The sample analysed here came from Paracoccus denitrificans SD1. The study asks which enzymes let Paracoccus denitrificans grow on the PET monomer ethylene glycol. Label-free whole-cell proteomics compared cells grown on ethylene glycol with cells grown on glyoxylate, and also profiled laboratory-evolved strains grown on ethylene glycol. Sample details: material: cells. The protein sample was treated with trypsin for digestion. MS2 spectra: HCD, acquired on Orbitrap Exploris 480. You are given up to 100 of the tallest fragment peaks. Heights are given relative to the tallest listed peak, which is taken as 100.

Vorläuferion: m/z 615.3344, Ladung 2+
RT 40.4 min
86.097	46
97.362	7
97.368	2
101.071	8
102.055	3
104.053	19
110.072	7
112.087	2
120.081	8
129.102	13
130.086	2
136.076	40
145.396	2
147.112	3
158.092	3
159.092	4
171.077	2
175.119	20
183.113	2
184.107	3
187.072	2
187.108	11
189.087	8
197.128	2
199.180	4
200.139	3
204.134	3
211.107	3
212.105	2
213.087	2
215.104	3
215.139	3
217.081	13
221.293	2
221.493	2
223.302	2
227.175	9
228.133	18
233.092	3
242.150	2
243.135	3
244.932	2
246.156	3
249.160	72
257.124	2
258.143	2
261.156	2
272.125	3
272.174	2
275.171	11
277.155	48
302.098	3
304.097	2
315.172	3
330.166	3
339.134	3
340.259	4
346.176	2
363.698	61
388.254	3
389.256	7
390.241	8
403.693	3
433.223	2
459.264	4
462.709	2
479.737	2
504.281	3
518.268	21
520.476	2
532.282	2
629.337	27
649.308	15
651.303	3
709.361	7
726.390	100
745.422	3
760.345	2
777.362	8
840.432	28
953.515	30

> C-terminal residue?
It is arginine (R).

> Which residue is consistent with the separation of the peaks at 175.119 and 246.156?
The spacing comes out at 71.037. That corresponds to alanine (A), residue mass 71.037.

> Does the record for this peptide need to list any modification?
No modifications to list.

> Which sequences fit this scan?
YILNPPGTQAR
Conf.: 99%

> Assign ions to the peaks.
immonium L/I (86.10), immonium Q (101.07), immonium R-17 (112.09), immonium Y (136.08), y1-17 (158.09), y1 (175.12), int. IL-28 (199.18), int. LN-28 (200.14), int. IL (227.18), int. LN (228.13), y2 (246.16), a2 (249.16), b2 (277.16), y6(2+) (315.17), y7(2+) (363.70), b3 (390.24), b4 (504.28), y5 (532.28), y6 (629.34), y7-17 (709.36), y7 (726.39), y8 (840.43), y9 (953.52)

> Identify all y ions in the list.
y1, y2, y5, y6, y7, y8 and y9.